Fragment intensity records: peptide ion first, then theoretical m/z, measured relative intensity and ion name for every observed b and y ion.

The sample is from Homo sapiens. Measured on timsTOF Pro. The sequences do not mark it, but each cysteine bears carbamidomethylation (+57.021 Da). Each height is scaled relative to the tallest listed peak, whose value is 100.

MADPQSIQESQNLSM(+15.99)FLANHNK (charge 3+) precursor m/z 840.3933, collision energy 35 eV
'318.112' '83' <b3+>,
'512.258' '14' <y4+>,
'543.223' '27' <b5+>,
'583.295' '100' <y5+>,
'630.255' '20' <b6+>,
'696.379' '63' <y6+>,
'743.339' '7' <b7+>,
'760.370' '50' <y13++>,
'824.891' '50' <y14++>,
'843.447' '51' <y7+>,
'871.398' '67' <b8+>,
'888.920' '54' <y15++>,
'945.462' '66' <y16++>,
'988.978' '86' <y17++>,
'1053.008' '33' <y18++>,
'1077.515' '29' <y9+>,
'1101.534' '41' <y19++>,
'1159.047' '91' <y20++>,
'1194.566' '17' <y21++>

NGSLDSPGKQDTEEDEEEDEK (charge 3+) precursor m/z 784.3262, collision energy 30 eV
'259.104' '75' <b3+>,
'372.188' '52' <b4+>,
'391.182' '17' <y3+>,
'487.215' '67' <b5+>,
'492.741' '25' <b10++>,
'520.225' '40' <y4+>,
'550.254' '48' <b11++>,
'574.247' '63' <b6+>,
'576.215' '34' <y9++>,
'600.778' '100' <b12++>,
'649.268' '24' <y5+>,
'665.299' '63' <b13++>,
'728.321' '32' <b8+>,
'729.821' '83' <b14++>,
'748.281' '35' <y12++>,
'778.310' '18' <y6+>,
'787.334' '31' <b15++>,
'812.329' '32' <y13++>,
'851.856' '25' <b16++>,
'856.416' '15' <b9+>,
'889.366' '67' <y15++>,
'893.337' '14' <y7+>,
'916.377' '33' <b17++>,
'932.882' '48' <y16++>,
'984.474' '13' <b10+>,
'990.395' '30' <y17++>,
'1022.380' '59' <y8+>,
'1038.412' '32' <b19++>,
'1046.938' '26' <y18++>,
'1090.453' '68' <y19++>,
'1099.501' '23' <b11+>,
'1118.964' '17' <y20++>,
'1151.422' '23' <y9+>,
'1329.592' '12' <b13+>

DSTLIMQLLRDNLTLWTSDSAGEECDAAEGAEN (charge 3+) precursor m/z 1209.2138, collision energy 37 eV
'262.103' '65' <y2+>,
'390.162' '90' <y4+>,
'417.198' '67' <b4+>,
'519.205' '56' <y5+>,
'530.282' '97' <b5+>,
'590.242' '65' <y6+>,
'661.279' '50' <y7+>,
'661.323' '66' <b6+>,
'700.864' '93' <b12++>,
'757.406' '100' <b13++>,
'776.306' '33' <y8+>,
'789.381' '65' <b7+>,
'807.930' '66' <b14++>,
'864.472' '54' <b15++>,
'936.336' '67' <y9+>,
'957.511' '74' <b16++>,
'1008.035' '63' <b17++>,
'1015.549' '55' <b9+>,
'1065.379' '71' <y10+>,
'1109.065' '44' <b19++>,
'1152.581' '65' <b20++>,
'1194.422' '42' <y11+>,
'1251.443' '17' <y12+>,
'1286.677' '36' <b11+>,
'1306.046' '94' <y24++>

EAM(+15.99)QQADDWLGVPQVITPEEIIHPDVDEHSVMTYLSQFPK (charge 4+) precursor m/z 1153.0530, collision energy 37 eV
'604.240' '100' <b5+>,
'606.325' '48' <y5+>,
'675.277' '43' <b6+>,
'790.304' '51' <b7+>,
'905.331' '42' <b8+>,
'983.520' '35' <y8+>,
'1091.410' '70' <b9+>,
'1204.494' '39' <b10+>,
'1261.515' '46' <b11+>,
'1357.660' '8' <b24++>,
'1360.584' '29' <b12+>,
'1625.310' '7' <y28++>

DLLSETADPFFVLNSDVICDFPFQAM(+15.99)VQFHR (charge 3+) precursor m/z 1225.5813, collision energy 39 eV
'342.202' '76' <b3+>,
'558.277' '64' <b5+>,
'638.816' '100' <y10++>,
'659.325' '50' <b6+>,
'712.351' '72' <y11++>,
'730.362' '52' <b7+>,
'845.389' '48' <b8+>,
'849.879' '50' <y13++>,
'904.446' '18' <y7+>,
'1013.469' '96' <y16++>,
'1170.549' '84' <y19++>,
'1220.083' '73' <y20++>,
'1236.578' '19' <b11+>